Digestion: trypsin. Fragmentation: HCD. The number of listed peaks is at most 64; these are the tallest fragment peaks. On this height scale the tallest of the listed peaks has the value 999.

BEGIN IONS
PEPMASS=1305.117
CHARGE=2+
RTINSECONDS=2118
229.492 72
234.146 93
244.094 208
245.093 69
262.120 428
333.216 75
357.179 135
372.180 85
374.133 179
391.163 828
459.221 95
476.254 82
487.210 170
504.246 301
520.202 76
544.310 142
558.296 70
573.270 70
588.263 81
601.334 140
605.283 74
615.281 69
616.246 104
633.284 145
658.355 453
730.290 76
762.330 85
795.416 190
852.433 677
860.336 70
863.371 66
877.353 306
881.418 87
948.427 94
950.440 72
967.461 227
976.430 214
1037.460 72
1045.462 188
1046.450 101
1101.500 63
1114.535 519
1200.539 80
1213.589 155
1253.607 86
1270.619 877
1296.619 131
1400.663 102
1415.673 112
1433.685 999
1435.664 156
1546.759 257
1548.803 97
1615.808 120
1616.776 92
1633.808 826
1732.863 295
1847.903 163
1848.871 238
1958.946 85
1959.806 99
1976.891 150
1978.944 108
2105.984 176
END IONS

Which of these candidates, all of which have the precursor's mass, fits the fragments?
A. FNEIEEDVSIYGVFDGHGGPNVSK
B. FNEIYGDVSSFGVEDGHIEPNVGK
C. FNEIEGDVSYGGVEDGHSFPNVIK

FNEIEEDVSIYGVFDGHGGPNVSK, labeled A.

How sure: confident, 99%
Explained peaks: [(234.146, "y2"), (244.094, "internal NE"), (245.093, "b2-NH3"), (262.120, "b2"), (333.216, "y3"), (357.179, "internal NEI"), (372.180, "internal EIE"), (374.133, "b3-NH3"), (391.163, "b3"), (476.254, "a4"), (487.210, "b4-NH3"), (504.246, "b4"), (544.310, "y5"), (601.334, "y6"), (615.281, "b5-H2O"), (633.284, "b5"), (658.355, "y7"), (762.330, "b6"), (795.416, "y8"), (852.433, "y9"), (860.336, "b7-NH3"), (877.353, "b7"), (950.440, "y10-NH3"), (967.461, "y10"), (976.430, "b8"), (1045.462, "b9-H2O"), (1046.450, "b9-NH3"), (1114.535, "y11"), (1213.589, "y12"), (1253.607, "y13-NH3"), (1270.619, "y13"), (1296.619, "prec-NH3(2+)"), (1415.673, "y14-H2O"), (1433.685, "y14"), (1546.759, "y15"), (1615.808, "y16-H2O"), (1616.776, "y16-NH3"), (1633.808, "y16"), (1732.863, "y17"), (1847.903, "y18"), (1958.946, "y19-H2O"), (2105.984, "y20")]